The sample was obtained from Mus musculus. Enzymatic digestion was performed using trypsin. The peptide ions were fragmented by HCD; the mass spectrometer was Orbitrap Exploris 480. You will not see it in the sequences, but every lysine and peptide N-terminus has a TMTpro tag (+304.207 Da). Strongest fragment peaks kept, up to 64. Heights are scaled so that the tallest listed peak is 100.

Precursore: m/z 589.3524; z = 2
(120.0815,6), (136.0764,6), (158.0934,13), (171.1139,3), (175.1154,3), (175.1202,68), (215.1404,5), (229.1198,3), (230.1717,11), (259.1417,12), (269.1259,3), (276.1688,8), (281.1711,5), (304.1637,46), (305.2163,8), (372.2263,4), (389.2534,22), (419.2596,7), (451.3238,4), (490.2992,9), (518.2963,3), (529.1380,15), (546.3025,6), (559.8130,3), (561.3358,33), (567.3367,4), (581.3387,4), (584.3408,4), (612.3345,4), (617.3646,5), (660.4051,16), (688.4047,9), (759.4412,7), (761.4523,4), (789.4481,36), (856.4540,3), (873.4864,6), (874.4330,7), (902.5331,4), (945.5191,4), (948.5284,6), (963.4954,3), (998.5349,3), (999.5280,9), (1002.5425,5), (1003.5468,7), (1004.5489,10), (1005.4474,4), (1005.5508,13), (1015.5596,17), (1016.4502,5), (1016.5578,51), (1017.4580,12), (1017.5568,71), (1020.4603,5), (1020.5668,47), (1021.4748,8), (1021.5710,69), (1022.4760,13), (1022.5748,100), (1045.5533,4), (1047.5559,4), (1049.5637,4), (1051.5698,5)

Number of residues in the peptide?
Peptide length = 8 residues.

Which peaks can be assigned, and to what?
175.1202 y1, 789.4481 b5, 561.3358 b3, 389.2534 y3, 660.4051 b4, 158.0934 y1-NH3, 259.1417 y2-NH3, 490.2992 b2, 688.4047 y6, 276.1688 y2, 305.2163 whole tag, 759.4412 y7, 419.2596 b1, 617.3646 y5, 372.2263 y3-NH3, 761.4523 a5, 902.5331 b6, 518.2963 y4

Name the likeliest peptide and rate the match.
NAAVELTR
Reliability: firm

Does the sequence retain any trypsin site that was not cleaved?
Zero.